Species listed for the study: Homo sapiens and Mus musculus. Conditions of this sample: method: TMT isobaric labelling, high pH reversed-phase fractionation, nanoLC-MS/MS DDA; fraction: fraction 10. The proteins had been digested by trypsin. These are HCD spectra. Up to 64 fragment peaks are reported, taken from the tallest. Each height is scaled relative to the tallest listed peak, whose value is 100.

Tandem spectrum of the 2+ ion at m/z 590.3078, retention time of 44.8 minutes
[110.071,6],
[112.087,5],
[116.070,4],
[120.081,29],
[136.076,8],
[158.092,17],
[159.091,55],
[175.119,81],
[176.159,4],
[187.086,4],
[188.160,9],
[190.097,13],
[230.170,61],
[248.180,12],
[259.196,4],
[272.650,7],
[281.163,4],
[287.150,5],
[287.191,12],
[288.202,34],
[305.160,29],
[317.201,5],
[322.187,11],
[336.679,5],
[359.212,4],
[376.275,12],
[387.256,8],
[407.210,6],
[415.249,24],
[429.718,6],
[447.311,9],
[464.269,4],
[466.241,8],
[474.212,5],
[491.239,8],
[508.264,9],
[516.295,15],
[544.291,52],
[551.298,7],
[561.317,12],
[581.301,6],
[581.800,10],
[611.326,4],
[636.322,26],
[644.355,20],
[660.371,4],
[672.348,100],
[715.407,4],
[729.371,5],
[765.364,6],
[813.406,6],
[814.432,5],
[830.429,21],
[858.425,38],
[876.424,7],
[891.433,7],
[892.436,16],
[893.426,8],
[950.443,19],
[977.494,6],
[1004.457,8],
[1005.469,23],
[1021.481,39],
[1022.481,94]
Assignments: immonium R-NH3 112.087, immonium F 120.081, y1-NH3 158.092, immonium W 159.091, y1 175.119, intact tag 230.170, a1 259.196, b1 287.191, y2-NH3 305.160, y2 322.187, a2 387.256, b2 415.249, y3-NH3 491.239, y3 508.264, a3 516.295, b3 544.291, parent-H2O++ 581.301, y4 636.322, a4 644.355, b4 672.348, y5 765.364, a5 830.429, b5 858.425, y6 893.426
Rank 1: [+229.1629]-GQEQWFR
Reliability: 99%
Other possibilities: none
Calculated mass: 1178.6035 Da
Precursor error: -2.1 ppm
Explained intensity: 59%
Bonds covered: 6 of 6
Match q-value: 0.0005
Neutral mass: 1178.601 Da